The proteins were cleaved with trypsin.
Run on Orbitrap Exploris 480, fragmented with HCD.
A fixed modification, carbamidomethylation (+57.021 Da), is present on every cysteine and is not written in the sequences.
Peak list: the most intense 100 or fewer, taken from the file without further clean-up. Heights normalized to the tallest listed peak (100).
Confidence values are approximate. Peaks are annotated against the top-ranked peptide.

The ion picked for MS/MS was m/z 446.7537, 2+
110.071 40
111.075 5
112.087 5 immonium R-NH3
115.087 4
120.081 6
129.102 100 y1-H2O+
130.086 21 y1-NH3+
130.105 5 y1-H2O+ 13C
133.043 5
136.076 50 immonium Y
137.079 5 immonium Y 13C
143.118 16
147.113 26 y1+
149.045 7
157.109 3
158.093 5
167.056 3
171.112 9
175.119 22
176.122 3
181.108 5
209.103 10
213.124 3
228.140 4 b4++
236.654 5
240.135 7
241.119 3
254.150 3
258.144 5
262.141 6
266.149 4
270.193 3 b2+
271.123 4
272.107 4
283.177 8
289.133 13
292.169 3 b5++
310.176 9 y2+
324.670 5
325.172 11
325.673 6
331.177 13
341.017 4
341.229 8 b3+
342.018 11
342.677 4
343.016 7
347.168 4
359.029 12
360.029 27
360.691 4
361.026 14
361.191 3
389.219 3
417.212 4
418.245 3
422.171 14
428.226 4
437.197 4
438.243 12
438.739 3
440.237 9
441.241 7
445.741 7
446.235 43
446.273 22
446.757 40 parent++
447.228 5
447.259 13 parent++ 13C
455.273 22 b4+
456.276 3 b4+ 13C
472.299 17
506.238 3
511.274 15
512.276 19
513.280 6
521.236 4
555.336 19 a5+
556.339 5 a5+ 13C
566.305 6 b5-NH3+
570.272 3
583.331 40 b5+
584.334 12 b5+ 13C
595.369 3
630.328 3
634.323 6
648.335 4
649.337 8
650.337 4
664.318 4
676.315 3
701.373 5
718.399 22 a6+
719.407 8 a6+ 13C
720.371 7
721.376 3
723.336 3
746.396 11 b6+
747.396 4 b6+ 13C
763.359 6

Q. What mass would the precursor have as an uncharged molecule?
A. Neutral mass: 891.493 Da; formula: (m/z − 1.00728) × 2.

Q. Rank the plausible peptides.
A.
1. RLANQYK - confident